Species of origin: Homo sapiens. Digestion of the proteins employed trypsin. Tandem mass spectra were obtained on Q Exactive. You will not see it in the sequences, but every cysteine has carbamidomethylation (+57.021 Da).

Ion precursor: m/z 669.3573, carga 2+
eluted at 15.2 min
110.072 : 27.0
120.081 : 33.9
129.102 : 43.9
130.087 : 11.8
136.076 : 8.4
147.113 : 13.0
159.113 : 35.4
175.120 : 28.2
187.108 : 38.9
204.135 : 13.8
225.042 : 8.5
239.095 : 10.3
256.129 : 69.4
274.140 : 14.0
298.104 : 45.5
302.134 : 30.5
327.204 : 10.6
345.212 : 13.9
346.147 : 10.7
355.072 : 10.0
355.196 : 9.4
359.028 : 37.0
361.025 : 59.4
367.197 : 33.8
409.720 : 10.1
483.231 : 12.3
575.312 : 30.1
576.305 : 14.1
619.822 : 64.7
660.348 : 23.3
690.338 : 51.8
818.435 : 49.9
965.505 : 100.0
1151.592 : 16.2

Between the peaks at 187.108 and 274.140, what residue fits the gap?
Here the gap is 87.032, a match for serine (S) with its residue mass of 87.032.

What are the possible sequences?
1. VSSVFKDEATVR: 99%

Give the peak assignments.
965.505  y8
256.129  b3-H2O
619.822  y11 2+
690.338  y6
818.435  y7
187.108  b2
159.113  a2
120.081  Imm-F
302.134  internal EAT
575.312  y5
175.120  y1
660.348  parent-H2O 2+
1151.592  y10
576.305  y10 2+
274.140  b3
409.720  y7 2+
355.196  b4-H2O

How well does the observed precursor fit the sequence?
The calculated m/z comes out at 669.3566, for an error of +1.0 ppm.

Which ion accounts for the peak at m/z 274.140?
m/z 274.140: b3, the first 3 residues (VSS), charge 1+.